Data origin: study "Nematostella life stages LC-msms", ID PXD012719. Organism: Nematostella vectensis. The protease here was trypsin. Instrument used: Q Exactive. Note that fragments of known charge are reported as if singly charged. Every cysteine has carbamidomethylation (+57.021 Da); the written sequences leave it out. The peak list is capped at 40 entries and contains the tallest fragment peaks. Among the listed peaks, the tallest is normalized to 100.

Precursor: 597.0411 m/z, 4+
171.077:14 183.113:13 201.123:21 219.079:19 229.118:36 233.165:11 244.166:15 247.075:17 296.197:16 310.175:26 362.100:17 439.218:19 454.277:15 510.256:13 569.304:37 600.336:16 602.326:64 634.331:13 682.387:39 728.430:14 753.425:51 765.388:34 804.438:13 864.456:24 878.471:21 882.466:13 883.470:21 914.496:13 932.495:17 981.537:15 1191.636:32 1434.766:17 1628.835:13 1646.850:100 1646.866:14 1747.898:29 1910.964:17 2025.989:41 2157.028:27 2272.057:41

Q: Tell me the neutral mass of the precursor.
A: Using (m/z − 1.00728) × 4, the mass is 2384.135 Da.

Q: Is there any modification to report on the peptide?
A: No, none to report.

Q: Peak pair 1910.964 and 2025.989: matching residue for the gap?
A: The gap is 115.025, which matches aspartate (D), residue mass 115.027.

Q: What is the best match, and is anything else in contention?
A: IDMDYTPDKQYTWKIENPK
Match probability: 0.99

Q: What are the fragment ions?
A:
1646.850 y13
2272.057 y18
2025.989 y16
229.118 b2
1747.898 y14
2157.028 y17
201.123 a2
219.079 internal-DM-28
362.100 internal-DMD
1434.766 y11
247.075 internal-DM
1910.964 y15
600.336 y5
244.166 y2
728.430 y6
1628.835 y13-18